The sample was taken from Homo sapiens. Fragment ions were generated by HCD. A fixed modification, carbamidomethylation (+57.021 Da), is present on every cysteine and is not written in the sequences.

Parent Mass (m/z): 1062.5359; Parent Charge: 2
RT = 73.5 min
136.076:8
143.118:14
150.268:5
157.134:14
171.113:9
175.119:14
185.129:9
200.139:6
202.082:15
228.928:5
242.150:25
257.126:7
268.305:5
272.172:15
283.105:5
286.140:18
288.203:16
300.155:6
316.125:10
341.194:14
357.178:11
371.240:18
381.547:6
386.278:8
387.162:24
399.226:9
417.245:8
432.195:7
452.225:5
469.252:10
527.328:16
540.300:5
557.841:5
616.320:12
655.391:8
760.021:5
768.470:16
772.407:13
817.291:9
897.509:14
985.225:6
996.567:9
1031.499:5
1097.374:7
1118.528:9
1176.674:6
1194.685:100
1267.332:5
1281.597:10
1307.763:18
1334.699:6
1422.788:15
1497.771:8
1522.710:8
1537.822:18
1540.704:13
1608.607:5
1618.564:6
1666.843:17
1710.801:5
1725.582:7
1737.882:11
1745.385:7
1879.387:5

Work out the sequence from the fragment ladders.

The neutral mass of the precursor (m/z 1062.5359, 2+) is 2123.057 Da.

y series, C-terminal end first, starting from the mass of water plus a proton (19.018):
y1 175.119: +156.101 = R
y2 272.172: +97.053 = P
y3 371.240: +99.068 = V
y? 527.328: +156.088 = a gap that may be R, or G + V (this step gives no order)
y? 655.391: +128.063 = Q
y? 768.470: +113.079 = L/I
y? 897.509: +129.039 = E
y? 996.567: +99.058 = V
y? 1194.685: +198.118 = a gap that may be P + T, or V + V (this step gives no order)
y? 1307.763: +113.078 = L/I
y? 1422.788: +115.025 = D
y? 1537.822: +115.034 = D
y? 1737.882: +200.060 = a gap that may be A + E (this step gives no order)
Difference between MH+ and the last y ion: 386.18 = an unresolved gap

b series, read from the N-terminus, starting from a proton (1.007):
b2 202.082: +201.075 = a gap that may be N + S (this step gives no order)
b3 316.125: +114.043 = N
b4 387.162: +71.037 = A
b? 817.291: +430.129 = an unresolved gap

From these steps alone: [201.075 Da]NA[200.060 Da]DDL[198.118 Da]VELQ[156.088 Da]VPR. Any L could be I.

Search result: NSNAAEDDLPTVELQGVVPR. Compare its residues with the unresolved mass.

201.075: NS, 201.075 by calculation
200.060: AE, 200.080 by calculation
198.118: PT, 198.100 by calculation
156.088: GV, 156.090 by calculation
Total: 2123.049 Da calculated, 2123.057 Da from the precursor.

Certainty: 99%
Labelled peaks: [(175.119, "y1"), (202.082, "b2"), (242.150, "internal LQ"), (257.126, "internal NAA"), (272.172, "y2"), (316.125, "b3"), (371.240, "y3"), (387.162, "b4"), (527.328, "y5"), (540.300, "internal PTVEL"), (655.391, "y6"), (768.470, "y7"), (817.291, "b8"), (897.509, "y8"), (996.567, "y9"), (1176.674, "y11-H2O"), (1194.685, "y11"), (1307.763, "y12"), (1422.788, "y13"), (1537.822, "y14"), (1666.843, "y15"), (1737.882, "y16")]